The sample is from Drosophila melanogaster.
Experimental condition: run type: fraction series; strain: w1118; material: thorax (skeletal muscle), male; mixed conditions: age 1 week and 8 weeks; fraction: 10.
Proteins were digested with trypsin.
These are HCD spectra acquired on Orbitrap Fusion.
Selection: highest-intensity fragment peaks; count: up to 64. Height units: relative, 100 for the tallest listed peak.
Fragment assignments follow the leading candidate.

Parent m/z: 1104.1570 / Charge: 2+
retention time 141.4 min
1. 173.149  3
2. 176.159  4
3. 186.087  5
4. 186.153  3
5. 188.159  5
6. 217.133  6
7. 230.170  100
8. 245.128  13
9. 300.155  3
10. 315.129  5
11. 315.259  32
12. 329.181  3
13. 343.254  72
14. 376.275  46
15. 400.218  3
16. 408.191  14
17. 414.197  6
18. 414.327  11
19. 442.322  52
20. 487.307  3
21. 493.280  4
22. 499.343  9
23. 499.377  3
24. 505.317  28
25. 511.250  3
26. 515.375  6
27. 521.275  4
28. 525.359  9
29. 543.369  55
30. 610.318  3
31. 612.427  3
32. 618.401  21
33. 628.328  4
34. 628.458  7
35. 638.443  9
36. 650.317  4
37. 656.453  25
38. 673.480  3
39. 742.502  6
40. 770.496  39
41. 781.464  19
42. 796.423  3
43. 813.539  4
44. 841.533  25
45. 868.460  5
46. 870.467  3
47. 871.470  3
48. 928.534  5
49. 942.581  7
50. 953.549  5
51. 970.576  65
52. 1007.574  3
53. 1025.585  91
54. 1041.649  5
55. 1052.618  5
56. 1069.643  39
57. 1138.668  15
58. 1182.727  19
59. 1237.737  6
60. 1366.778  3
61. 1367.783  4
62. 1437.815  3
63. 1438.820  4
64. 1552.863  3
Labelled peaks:
* 376.275 = y1
* 505.317 = y2
* 618.401 = y3
* 781.464 = y4
* 928.534 = y5
* 1025.585 = y6
* 1138.668 = y7
* 1237.737 = y8
* 1366.778 = y9
* 1437.815 = y10
* 343.254 = b1
* 442.322 = b2
* 543.369 = b3
* 656.453 = b4
* 770.496 = b5
* 841.533 = b6
* 970.576 = b7
* 1069.643 = b8
* 1182.727 = b9
* 487.307 = y2-18
* 1007.574 = y6-18
* 525.359 = b3-18
* 638.443 = b4-18
* 953.549 = b7-17
* 1052.618 = b8-17
* 315.259 = a1
* 414.327 = a2
* 515.375 = a3
* 628.458 = a4
* 742.502 = a5
* 813.539 = a6
* 942.581 = a7
* 1041.649 = a8
* 186.087 = NA internal
* 217.133 = PF-28 internal
* 245.128 = PF internal
* 300.155 = AEV internal
* 315.129 = NAE internal
* 329.181 = TLN internal
* 400.218 = TLNA internal
* 408.191 = PFY internal
* 414.197 = NAEV internal
* 521.275 = IPFY internal
* 650.317 = PFYLE internal
* 230.170 = whole tag
* 1367.783 = y9+i
* 1438.820 = y10+i
Match: (+229.16)-LVTLNAEVIPFYLEK(+229.16)
Confidence in the match: 99%
Modified residues: a TMT 6/10/11-plex tag on the N-terminus and a TMT 6/10/11-plex tag on K15
Precursor mass error: -1.1 ppm
Share of listed intensity explained: 94%
Cleavages seen: 14 of 14
Source protein: Glutathione S-transferase S1 (GstS1, P41043)
Protein's organism: Drosophila melanogaster
Stretches of unproven order: none